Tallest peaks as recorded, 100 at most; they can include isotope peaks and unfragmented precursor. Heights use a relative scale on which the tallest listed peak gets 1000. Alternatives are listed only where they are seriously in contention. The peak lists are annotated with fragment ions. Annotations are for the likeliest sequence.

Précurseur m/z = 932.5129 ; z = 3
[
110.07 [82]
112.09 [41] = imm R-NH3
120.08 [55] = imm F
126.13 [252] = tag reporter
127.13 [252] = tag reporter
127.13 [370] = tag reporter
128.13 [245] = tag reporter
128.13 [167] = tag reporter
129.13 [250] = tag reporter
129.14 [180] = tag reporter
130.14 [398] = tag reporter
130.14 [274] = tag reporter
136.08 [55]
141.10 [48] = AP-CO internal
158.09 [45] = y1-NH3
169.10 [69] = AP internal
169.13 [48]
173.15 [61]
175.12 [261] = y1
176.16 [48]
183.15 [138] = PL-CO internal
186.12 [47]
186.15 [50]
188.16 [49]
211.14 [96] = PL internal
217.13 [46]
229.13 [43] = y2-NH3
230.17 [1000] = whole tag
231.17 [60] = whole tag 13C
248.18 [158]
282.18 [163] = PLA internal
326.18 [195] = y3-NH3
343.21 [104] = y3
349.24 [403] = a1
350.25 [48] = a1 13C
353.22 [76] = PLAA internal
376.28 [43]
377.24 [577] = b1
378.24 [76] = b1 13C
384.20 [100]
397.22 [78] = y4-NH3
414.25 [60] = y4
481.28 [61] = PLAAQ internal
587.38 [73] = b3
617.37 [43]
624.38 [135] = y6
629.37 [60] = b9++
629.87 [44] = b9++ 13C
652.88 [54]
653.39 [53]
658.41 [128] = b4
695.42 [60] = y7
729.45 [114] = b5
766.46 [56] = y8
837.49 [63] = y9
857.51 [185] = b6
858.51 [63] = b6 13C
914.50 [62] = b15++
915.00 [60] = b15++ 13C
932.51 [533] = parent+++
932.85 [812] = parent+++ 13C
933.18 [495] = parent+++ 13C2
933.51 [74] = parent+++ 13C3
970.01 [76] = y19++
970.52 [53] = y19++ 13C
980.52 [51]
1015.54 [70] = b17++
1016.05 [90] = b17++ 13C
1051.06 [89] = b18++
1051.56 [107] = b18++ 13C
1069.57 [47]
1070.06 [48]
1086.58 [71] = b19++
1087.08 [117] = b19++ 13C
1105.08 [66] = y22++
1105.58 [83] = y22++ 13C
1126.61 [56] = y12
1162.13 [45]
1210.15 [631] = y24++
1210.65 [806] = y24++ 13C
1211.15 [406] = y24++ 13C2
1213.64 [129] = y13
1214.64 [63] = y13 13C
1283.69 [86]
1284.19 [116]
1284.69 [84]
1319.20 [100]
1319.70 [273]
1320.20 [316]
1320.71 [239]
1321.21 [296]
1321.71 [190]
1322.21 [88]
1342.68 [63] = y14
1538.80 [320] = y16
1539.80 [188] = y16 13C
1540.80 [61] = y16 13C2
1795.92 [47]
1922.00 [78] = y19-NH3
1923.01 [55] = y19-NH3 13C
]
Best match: (+229.16)-FPLAAQPFRPVESGTMAAAPIAPAR (confidence 99%)
Monoisotopic mass: 2794.5155 Da; Explained intensity: 81%; Bond coverage: 17 of 24; Observed mass: 2794.517 Da

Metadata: The sample material stems from Synechococcus elongatus PCC 7942 = FACHB-805. Experimental condition: strain: PCC 7942; method: TMT labelling, nanoLC-MS/MS Q Exactive HF-X, HCD DDA; mixed conditions: uninduced, 2 h induced, 4 h induced degron system (3 replicates each). Digestion protease: trypsin.